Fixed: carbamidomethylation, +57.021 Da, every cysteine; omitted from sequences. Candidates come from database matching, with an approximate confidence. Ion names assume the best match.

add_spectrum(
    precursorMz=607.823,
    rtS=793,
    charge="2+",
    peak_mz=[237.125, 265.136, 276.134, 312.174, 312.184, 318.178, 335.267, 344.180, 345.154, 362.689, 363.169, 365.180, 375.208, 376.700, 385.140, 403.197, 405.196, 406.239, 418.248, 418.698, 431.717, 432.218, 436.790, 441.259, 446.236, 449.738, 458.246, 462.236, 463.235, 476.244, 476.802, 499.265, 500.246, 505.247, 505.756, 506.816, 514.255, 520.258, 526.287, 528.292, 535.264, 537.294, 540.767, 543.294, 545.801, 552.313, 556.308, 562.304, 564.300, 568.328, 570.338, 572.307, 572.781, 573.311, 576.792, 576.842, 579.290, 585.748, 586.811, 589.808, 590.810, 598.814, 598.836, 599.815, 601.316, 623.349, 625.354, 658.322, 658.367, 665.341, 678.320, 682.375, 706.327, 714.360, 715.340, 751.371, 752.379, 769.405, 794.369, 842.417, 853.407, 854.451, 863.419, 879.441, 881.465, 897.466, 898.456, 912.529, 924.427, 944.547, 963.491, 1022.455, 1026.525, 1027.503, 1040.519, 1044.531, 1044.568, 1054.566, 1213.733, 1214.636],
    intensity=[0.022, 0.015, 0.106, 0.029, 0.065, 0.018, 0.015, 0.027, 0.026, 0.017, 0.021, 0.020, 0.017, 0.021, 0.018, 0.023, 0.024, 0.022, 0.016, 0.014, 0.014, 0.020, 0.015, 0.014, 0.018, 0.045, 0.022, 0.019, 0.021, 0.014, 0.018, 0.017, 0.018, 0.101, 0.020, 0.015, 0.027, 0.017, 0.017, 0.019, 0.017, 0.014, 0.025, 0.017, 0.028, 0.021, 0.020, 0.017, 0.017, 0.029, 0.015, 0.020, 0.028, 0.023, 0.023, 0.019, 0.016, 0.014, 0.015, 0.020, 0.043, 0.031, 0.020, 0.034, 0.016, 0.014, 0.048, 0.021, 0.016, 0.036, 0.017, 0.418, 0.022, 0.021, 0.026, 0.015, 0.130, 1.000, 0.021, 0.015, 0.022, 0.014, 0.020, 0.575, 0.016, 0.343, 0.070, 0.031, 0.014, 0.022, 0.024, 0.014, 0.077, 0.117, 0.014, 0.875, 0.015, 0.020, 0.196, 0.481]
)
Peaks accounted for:
312.174  y2
568.328  y4
625.354  y5
682.375  y6
769.405  y7
897.466  y8
1044.531  y9
572.307  y10 2+
318.178  b3
446.236  b4
1040.519  b10
665.341  y6-NH3
752.379  y7-NH3
376.700  y7-NH3 2+
879.441  y8-H2O
1026.525  y9-H2O
1027.503  y9-NH3
514.255  y9-NH3 2+
598.814  p-H2O 2+
1214.636  p
276.134  int FQ
462.236  int VFQS
ID: AVFQSGGKQHR
Assignment confidence: firm
Chemical formula: C52H83N19O15
Calculated mass: 1213.6316 Da
Intensity explained: 70%
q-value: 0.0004
From protein: Large ribosomal subunit protein bL21 (rplU, P0AG49)
Position in protein: 3-13
Neutral mass: 1213.631 Da
Cleavage: one end was not made by the enzyme

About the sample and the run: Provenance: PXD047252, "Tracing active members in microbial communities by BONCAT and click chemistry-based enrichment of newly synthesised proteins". The study's record names Saccharomyces cerevisiae and Escherichia coli str. K-12 substr. W3110. Proteins were proteolysed with trypsin. Instrument used: Bruker Daltonics timsTOF series.